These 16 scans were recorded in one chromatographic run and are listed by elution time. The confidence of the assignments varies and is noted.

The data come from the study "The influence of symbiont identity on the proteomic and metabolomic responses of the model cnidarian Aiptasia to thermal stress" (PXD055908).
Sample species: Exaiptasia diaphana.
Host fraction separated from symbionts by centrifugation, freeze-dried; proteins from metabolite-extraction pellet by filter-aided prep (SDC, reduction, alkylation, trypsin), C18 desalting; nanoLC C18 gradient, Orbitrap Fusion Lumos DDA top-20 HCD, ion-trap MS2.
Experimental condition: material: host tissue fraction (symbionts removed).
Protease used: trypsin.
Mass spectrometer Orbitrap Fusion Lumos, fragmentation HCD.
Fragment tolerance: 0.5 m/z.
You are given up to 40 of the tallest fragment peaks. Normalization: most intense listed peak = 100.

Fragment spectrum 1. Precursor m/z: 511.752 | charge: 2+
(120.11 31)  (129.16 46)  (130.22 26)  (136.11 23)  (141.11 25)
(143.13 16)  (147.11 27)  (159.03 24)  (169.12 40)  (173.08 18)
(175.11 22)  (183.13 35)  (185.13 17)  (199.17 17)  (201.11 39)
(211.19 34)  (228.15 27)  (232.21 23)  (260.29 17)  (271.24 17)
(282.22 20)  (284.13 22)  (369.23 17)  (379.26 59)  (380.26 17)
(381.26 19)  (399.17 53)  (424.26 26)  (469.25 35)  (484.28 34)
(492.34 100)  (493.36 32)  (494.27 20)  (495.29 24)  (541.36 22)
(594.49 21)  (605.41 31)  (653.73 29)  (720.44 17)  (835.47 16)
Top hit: EGDDILFGR picked at isotope +1 0.99
Labelled peaks:
y1	175.11
y2	232.21
y3	379.26
y4	492.34
y5	605.41
y6	720.44
y7	835.47
b2-H2O	169.12
b3-H2O	284.13
b4-H2O	399.17
a2	159.03
imm F	120.11
y3 isotope	380.26
y4 isotope	493.36

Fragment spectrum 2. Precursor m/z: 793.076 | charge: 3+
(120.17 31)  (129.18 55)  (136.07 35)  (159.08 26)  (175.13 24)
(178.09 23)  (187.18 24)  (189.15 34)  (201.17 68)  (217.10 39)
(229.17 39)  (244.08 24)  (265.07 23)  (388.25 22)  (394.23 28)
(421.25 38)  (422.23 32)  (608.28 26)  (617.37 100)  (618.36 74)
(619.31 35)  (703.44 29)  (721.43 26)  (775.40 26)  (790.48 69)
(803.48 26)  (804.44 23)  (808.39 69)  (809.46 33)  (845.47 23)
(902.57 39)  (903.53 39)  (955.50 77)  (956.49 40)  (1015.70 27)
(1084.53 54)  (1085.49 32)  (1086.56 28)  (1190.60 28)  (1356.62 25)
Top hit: KAGIAQLYGIAGDTNISGDQQQK picked at isotope +1 0.90
Labelled peaks:
y6	703.44
y7	790.48
y8	903.53
y11^2+	617.37
b8	845.47
b9	902.57
b10	1015.70
y11-H2O^2+	608.28
a3	229.17
y1-H2O or b3^2+	129.18
imm Y	136.07

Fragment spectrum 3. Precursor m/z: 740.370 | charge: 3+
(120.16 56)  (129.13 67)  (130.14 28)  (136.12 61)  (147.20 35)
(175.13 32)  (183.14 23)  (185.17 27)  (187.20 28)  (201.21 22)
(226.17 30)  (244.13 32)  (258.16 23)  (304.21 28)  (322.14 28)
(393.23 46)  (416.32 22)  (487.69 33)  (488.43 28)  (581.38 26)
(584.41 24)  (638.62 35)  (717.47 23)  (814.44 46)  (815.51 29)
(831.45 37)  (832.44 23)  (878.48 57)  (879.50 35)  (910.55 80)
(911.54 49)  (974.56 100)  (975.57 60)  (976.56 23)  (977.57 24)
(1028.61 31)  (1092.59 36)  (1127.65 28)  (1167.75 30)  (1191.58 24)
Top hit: YSPIQQNPVVDVGSNM(ox)QGLR picked at isotope +1 0.90
Labelled peaks:
y1	175.13
y8	878.48
y9	977.57
y10	1092.59
y11	1191.58
b6	717.47
b7	831.45
b7^2+	416.32
b7-NH3	814.44
b8-H2O	910.55
imm Y	136.12
b7 isotope	832.44
b8-H2O isotope	911.54

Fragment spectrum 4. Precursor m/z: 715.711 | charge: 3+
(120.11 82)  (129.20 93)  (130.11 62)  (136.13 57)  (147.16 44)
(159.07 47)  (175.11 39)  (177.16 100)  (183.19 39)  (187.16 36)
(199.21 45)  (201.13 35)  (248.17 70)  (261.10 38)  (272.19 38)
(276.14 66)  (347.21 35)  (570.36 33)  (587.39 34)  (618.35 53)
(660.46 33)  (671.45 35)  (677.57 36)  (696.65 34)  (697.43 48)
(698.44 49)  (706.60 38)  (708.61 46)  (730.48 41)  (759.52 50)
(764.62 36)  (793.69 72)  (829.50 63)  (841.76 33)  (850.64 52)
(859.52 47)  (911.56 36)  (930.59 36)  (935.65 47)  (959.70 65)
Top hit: (cam)-FAAVNPDTVDKTVLDNQLK 0.70
Labelled peaks:
y1	147.16
y6	730.48
y7	829.50
y8	930.59
y10^2+	587.39
y14^2+	793.69
y15^2+	850.64
y17^2+	935.65
b2	276.14
b3	347.21
b13^2+	708.61
a1	177.16
a2	248.17
imm F	120.11

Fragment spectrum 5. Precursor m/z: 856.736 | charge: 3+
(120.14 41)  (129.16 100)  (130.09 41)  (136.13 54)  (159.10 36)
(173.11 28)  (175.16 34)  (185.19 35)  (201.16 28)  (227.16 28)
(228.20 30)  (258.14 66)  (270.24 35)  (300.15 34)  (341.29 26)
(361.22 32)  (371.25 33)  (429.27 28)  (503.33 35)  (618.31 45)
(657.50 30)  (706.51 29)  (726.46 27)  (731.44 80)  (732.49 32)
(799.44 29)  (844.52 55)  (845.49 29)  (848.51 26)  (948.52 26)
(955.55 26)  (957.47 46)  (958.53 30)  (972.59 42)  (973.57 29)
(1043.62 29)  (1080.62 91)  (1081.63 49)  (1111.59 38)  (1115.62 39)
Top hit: DGEPSFDKPYSEATAQLIDEQAR picked at isotope +1 0.90
Labelled peaks:
y1	175.16
y4	503.33
y5	618.31
y6	731.44
y7	844.52
y8	972.59
y9	1043.62
y21^3+	799.44
b2	173.11
y2-H2O	228.20
a8	848.51
y8-NH3 or b9-H2O	955.55
imm F	120.14
imm Y	136.13
y6 isotope	732.49
y7 isotope	845.49

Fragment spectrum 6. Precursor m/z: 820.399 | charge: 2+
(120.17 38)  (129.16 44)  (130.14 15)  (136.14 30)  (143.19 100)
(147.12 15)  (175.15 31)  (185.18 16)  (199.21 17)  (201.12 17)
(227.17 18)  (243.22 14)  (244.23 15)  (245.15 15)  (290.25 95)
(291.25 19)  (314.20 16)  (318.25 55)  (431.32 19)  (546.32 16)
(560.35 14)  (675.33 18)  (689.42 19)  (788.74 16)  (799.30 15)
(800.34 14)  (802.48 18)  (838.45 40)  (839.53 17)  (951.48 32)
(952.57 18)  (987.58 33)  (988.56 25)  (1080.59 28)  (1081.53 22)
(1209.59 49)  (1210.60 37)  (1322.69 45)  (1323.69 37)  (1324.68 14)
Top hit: (cam)-IFIEEIYEQQDR 0.65
Labelled peaks:
y1	175.15
y4	546.32
y5	675.33
y6	838.45
y7	951.48
y8	1080.59
y9	1209.59
y10	1322.69
b2	318.25
b3	431.32
b4	560.35
b5	689.42
b6	802.48
a1	143.19
a2 or y2	290.25
imm F	120.17
imm Y	136.14
y6 isotope	839.53
y7 isotope	952.57
y8 isotope	1081.53
y9 isotope	1210.60
y10 isotope	1323.69

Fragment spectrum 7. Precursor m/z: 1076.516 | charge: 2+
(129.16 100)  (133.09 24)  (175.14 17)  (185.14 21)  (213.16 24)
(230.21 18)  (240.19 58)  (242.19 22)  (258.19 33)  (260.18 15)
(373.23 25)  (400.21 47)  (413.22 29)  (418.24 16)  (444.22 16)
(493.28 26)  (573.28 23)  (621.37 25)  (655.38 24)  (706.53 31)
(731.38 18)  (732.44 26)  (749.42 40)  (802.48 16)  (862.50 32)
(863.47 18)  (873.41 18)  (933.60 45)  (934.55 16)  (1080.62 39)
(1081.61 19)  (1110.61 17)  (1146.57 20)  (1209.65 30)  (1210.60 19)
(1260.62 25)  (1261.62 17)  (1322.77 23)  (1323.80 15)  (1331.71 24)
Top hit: (cam)-VTC(cam)PDAELEFAIQQSTTGK 0.70
Labelled peaks:
y5	493.28
y6	621.37
y7	749.42
y8	862.50
y9	933.60
y10	1080.62
y11	1209.65
y12	1322.77
b2	258.19
b3	418.24
y7-H2O	731.38
y7-NH3	732.44
b2-H2O	240.19
b3-H2O	400.21
a1	129.16
a2	230.21
a7	802.48
y8 isotope	863.47
y9 isotope	934.55
y10 isotope	1081.61
y11 isotope	1210.60
y12 isotope	1323.80

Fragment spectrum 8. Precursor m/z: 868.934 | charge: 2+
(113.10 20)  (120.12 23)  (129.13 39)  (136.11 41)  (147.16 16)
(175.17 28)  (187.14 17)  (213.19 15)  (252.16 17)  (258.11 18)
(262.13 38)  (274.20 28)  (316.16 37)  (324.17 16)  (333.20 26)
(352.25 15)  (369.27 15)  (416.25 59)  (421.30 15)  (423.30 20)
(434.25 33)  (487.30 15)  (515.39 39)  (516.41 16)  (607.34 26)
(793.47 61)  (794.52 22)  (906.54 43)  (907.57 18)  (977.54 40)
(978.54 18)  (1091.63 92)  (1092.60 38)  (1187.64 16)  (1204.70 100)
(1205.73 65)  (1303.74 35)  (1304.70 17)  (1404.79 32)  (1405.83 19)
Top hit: (cam)-M(ox)GATVLNALGEGEFVR 0.55
Labelled peaks:
y1	175.17
y2	274.20
y3	421.30
y5	607.34
y7	793.47
y8	906.54
y9	977.54
y10	1091.63
y11	1204.70
y12	1303.74
y13	1404.79
b2	262.13
b3	333.20
b4	434.25
b12	1187.64
b4-H2O	416.25
imm F	120.12
y7 isotope	794.52
y8 isotope	907.57
y9 isotope	978.54
y10 isotope	1092.60
y11 isotope	1205.73
y12 isotope	1304.70
y13 isotope	1405.83

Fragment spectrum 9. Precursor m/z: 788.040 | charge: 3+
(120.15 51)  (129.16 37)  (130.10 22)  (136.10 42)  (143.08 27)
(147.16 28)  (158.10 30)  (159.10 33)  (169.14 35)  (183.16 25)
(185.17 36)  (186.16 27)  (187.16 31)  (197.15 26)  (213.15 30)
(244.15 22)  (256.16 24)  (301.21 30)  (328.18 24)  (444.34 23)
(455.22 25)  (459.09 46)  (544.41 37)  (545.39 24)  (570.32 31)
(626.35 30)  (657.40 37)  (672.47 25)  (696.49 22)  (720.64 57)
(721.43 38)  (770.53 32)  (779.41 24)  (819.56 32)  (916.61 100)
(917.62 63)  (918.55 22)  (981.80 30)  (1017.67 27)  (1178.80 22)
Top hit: (cam)-GADPDLEDEGEC(cam)TPVYIAILK 0.70
Labelled peaks:
y1	147.16
y3^2+	187.16
y4	444.34
y6	720.64
y7	819.56
y8	916.61
y8^2+	459.09
y9	1017.67
b3	301.21
b6	626.35
y1-H2O	129.16
a2	158.10
imm Y	136.10
y8 isotope	917.62

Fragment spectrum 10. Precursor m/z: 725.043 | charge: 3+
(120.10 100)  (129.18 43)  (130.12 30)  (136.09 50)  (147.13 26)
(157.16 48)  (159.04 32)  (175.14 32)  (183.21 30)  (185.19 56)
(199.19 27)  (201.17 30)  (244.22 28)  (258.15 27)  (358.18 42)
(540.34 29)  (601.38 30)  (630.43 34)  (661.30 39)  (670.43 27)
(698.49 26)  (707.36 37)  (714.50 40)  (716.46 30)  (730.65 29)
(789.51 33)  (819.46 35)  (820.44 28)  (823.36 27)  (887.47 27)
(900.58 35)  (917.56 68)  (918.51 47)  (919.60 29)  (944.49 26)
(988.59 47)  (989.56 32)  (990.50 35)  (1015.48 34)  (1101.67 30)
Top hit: ALADTELPLM(ox)IAQQC(cam)LVNR picked at isotope +1 0.98
Labelled peaks:
y1	175.14
y5	661.30
y6	789.51
y7	917.56
y8	988.59
y9	1101.67
b2	185.19
b6	601.38
b7	714.50
y1-H2O or a2	157.16
y7 isotope	918.51
y8 isotope	989.56

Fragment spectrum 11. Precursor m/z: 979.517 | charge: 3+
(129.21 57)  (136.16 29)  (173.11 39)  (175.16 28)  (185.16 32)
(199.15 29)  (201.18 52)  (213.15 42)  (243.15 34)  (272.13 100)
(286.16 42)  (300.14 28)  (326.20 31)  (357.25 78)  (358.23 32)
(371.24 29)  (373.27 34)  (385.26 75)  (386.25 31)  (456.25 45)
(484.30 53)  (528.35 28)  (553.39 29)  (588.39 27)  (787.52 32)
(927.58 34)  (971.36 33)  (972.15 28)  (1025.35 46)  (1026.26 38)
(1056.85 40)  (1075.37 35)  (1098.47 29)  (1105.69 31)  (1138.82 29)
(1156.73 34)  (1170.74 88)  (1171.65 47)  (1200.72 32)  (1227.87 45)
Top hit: no confident match

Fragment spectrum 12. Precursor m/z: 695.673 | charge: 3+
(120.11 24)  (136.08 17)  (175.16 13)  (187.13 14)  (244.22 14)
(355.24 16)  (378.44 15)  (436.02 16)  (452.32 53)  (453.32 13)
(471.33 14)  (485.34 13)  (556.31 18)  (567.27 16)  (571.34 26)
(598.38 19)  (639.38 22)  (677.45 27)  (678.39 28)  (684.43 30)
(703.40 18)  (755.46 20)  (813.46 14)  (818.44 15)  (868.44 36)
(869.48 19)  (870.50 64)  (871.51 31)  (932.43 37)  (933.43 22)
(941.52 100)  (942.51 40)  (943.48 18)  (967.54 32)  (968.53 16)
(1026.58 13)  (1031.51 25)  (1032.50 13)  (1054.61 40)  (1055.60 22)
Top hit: (cam)-RLEDLADAIVNDFAYM(ox)R 0.50; or RLE(cam)DLADAIVNDFAYM(ox)R 0.10; or RLED(cam)LADAIVNDFAYM(ox)R 0.05
Localization is not certain.
Labelled peaks for the leading candidate:
y1	175.16
y3	485.34
y4	556.31
y5	703.40
y6	818.44
y7	932.43
y8	1031.51
b4	571.34
b5	684.43
b6	755.46
b6^2+	378.44
b7	870.50
b7^2+	436.02
b8	941.52
b8^2+	471.33
b9	1054.61
imm F	120.11
imm Y	136.08
b7 isotope	871.51
y7 isotope	933.43
b8 isotope	942.51
y8 isotope	1032.50
b9 isotope	1055.60

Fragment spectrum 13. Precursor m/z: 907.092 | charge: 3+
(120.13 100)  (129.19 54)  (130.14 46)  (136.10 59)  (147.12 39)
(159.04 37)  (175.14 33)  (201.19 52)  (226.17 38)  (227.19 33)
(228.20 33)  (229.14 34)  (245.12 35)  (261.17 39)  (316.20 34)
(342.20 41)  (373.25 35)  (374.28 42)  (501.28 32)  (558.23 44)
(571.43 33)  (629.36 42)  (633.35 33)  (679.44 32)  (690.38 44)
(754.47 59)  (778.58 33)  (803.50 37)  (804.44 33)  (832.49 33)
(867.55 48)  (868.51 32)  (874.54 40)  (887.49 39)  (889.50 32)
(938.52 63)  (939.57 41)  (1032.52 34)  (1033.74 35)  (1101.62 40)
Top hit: LSDIDRDGC(cam)LDEDEFALAM(ox)YLIK picked at isotope +1 0.90
Labelled peaks:
y1	147.12
y3	373.25
y6	754.47
y7	867.55
y8	938.52
b2	201.19
b3	316.20
b9	1032.52
imm F	120.13
imm Y	136.10
y7 isotope	868.51
y8 isotope	939.57

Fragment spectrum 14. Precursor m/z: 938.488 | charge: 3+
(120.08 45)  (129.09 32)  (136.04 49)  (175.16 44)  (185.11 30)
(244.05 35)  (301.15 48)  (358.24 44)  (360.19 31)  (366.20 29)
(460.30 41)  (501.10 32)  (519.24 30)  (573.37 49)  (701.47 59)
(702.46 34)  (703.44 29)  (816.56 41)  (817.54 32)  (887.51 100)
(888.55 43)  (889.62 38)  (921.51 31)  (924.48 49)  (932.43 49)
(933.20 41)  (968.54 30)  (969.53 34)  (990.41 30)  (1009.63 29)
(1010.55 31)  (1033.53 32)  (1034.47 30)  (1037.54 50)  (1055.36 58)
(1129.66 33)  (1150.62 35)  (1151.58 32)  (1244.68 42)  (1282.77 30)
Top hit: ENGIQYHVNLLSSLDELADKLGVER picked at isotope +1 0.99
Labelled peaks:
y1	175.16
y4	460.30
y5	573.37
y6	701.47
y7	816.56
y8	887.51
y10	1129.66
y11	1244.68
b2	244.05
b3	301.15
b8-NH3	924.48
b9-H2O	1037.54
b10-H2O	1150.62
b18-H2O^2+ or b18-NH3^2+	990.41
precursor-H2O^3+	932.43
imm Y	136.04
y6 isotope	702.46
y8 isotope	888.55

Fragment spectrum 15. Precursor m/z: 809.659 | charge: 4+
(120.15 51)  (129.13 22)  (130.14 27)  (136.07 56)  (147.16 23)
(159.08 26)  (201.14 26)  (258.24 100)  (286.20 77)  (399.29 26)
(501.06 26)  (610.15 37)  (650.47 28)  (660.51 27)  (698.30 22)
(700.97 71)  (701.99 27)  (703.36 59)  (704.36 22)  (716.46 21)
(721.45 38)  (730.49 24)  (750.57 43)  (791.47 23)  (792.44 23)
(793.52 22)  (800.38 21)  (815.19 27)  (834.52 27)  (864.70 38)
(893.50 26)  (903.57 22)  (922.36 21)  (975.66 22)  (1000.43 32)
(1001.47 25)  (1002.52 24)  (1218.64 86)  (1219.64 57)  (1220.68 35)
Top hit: SNFNLVVNDVEYLVEVPEETKIPTENSR picked at isotope +1 0.55
Labelled peaks:
y6	703.36
y12^2+	700.97
y13^2+	750.57
y14^2+	815.19
y15^2+	864.70
imm F	120.15
imm Y	136.07
y6 isotope	704.36

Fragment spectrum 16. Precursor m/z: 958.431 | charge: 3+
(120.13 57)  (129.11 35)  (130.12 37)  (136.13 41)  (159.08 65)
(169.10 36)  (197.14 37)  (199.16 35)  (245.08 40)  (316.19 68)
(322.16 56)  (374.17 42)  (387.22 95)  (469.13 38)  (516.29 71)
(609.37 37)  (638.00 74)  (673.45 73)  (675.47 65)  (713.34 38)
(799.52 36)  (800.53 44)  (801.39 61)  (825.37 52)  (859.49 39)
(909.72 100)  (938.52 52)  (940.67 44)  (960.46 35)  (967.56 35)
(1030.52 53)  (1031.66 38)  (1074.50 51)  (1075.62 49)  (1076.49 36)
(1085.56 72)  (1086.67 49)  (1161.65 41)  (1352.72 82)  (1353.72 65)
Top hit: SDHANFWNGAM(ox)SWPAVFITDTADFR picked at isotope +1 0.85
Labelled peaks:
y2	322.16
y5	609.37
y7	825.37
y8	938.52
y9	1085.56
y12	1352.72
imm F	120.13
imm W	159.08
y9 isotope	1086.67
y12 isotope	1353.72